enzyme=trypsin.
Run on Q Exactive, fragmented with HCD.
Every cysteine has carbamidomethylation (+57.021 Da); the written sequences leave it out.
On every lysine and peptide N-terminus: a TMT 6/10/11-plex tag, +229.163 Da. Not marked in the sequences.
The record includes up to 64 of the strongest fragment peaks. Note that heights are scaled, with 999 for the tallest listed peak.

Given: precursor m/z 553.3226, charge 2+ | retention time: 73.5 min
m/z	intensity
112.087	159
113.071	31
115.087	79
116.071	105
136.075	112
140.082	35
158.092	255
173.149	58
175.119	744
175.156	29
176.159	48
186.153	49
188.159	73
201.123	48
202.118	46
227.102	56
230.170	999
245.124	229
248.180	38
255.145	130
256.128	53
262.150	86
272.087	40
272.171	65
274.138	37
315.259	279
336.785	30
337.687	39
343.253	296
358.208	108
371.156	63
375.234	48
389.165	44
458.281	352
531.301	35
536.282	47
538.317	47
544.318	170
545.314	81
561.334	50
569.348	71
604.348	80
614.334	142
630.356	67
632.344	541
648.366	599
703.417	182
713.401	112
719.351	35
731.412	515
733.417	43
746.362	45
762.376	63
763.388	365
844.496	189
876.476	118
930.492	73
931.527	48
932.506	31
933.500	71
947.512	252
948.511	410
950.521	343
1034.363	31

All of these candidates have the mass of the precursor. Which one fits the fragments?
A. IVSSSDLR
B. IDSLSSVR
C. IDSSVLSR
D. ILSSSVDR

(C)
Ion matches (b and y): 5 for A, 8 for B, 13 for C and 4 for D.

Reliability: 99%
Marked peaks: imm(R-NH3) (112.087) | y1-NH3 (158.092) | y1 (175.119) | int LS (201.123) | tag ion (230.170) | y2-NH3 (245.124) | int SSV-H2O (256.128) | y2 (262.150) | int SSV (274.138) | a1 (315.259) | b1 (343.253) | y3-NH3 (358.208) | y3 (375.234) | int DSSV (389.165) | b2 (458.281) | p-H2O²⁺ (544.318) | b3 (545.314) | y5 (561.334) | a4 (604.348) | b4-H2O (614.334) | y6-H2O (630.356) | b4 (632.344) | y6 (648.366) | a5 (703.417) | b5-H2O (713.401) | b5 (731.412) | y7-NH3 (746.362) | y7 (763.388) | b6 (844.496) | b7 (931.527)